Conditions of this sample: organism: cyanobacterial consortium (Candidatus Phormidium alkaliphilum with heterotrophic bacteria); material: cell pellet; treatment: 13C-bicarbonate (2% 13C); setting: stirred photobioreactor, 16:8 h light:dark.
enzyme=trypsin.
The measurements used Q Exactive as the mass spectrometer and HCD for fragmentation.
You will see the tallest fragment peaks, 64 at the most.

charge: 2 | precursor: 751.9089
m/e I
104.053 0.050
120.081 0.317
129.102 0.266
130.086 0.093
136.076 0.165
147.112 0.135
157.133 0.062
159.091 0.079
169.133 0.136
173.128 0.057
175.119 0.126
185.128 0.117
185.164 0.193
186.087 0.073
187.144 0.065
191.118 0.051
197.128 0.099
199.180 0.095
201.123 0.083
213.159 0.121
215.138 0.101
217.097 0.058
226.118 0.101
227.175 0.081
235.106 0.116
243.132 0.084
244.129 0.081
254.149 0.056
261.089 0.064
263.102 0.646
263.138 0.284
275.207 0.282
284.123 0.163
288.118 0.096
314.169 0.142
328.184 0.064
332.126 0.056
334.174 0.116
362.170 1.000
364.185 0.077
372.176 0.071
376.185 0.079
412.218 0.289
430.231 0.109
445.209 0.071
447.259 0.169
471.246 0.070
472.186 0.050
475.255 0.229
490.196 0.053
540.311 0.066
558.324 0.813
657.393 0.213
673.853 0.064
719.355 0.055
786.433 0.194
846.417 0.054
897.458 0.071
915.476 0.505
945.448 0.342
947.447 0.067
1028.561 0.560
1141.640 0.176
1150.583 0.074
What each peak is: 147.112 y1 +K, 275.207 y2 +K, 558.324 y5 +PAD, 657.393 y6 +V, 786.433 y7 +E, 915.476 y8 +E, 1028.561 y9 +L, 1141.640 y10 +I, 263.102 b2 +FD, 362.170 b3 +V, 475.255 b4 +I, 846.417 b7 +LEE, 129.102 y1-18, 130.086 y1-17, 540.311 y5-18, 897.458 y8-18, 235.106 a2, 334.174 a3, 447.259 a4, 169.133 int VP-28, 185.164 int VI-28, 197.128 int VP, 199.180 int IL-28, 213.159 int VI, 215.138 int LE-28, 227.175 int IL, 243.132 int LE, 244.129 int DK, 284.123 int PAD, 328.184 int DVI, 372.176 int LEE, 412.218 int PADK, 471.246 int LEEV, 120.081 Imm-F
Call: FDVILEEVPADKK (99%)
Theoretical neutral mass: 1501.8028 Da; Precursor mass error: +0.3 ppm; Intensity explained: 73%; Cleavages seen: 9 of 12; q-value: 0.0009; Peptide ends: one end was not made by the enzyme